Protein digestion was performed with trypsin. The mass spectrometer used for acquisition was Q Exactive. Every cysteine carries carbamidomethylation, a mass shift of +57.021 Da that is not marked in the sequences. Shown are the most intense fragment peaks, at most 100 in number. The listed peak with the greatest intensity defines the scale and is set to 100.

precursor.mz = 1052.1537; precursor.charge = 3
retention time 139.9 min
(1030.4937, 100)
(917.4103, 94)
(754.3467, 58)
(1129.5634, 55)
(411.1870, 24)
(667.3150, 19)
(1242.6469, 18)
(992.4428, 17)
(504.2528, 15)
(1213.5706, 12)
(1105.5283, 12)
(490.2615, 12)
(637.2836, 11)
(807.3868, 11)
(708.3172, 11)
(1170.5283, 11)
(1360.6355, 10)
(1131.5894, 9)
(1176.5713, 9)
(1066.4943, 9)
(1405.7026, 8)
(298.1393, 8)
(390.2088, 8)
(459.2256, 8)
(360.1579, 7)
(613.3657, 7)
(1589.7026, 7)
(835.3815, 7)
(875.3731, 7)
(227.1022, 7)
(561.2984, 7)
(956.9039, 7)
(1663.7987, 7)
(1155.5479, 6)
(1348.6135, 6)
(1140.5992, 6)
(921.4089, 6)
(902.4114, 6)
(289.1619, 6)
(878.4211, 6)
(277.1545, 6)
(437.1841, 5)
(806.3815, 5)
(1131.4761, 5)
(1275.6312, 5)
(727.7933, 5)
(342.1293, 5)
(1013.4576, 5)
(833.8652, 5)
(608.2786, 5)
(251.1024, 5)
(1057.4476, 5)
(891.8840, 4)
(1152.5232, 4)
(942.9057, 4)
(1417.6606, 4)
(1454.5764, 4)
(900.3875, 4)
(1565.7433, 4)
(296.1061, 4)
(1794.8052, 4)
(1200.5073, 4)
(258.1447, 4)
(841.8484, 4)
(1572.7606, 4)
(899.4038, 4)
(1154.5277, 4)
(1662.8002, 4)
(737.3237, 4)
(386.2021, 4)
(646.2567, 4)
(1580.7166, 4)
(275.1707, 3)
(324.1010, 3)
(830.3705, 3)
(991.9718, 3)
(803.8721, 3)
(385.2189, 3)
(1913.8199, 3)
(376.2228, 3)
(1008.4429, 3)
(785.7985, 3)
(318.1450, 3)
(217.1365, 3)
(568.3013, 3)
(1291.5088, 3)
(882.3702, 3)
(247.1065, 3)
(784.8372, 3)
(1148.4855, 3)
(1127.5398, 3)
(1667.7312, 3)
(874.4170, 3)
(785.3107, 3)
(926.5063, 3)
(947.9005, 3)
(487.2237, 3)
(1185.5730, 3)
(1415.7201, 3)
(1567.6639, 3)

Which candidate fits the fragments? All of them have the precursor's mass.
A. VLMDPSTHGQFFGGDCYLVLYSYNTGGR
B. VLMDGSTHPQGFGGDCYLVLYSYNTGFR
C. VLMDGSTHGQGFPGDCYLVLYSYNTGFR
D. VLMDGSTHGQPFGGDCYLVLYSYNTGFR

Choice A, VLMDPSTHGQFFGGDCYLVLYSYNTGGR.

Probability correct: 99%
Labelled peaks:
289.1619	y3 +GGR
390.2088	y4 +T
504.2528	y5 +N
667.3150	y6 +Y
754.3467	y7 +S
917.4103	y8 +Y
1030.4937	y9 +L
1129.5634	y10 +V
1242.6469	y11 +L
1405.7026	y12 +Y
1565.7433	y13 +C
1794.8052	y16 +GGD
1348.6135	y24(2+)
459.2256	b4
1066.4943	b10
1213.5706	b11 +F
1360.6355	b12 +F
1417.6606	b13 +G
1589.7026	b15 +GD
875.3731	b16(2+) +C
956.9039	b17(2+) +Y
487.2237	y5-17
737.3237	y7-17
899.4038	y8-18
900.3875	y8-17
947.9005	b17-18(2+)
1185.5730	a11
251.1024	int YS
277.1545	int YL
296.1061	int CY-28
324.1010	int CY
360.1579	int LMD
376.2228	int YLV
437.1841	int CYL
608.2786	int PSTHGQ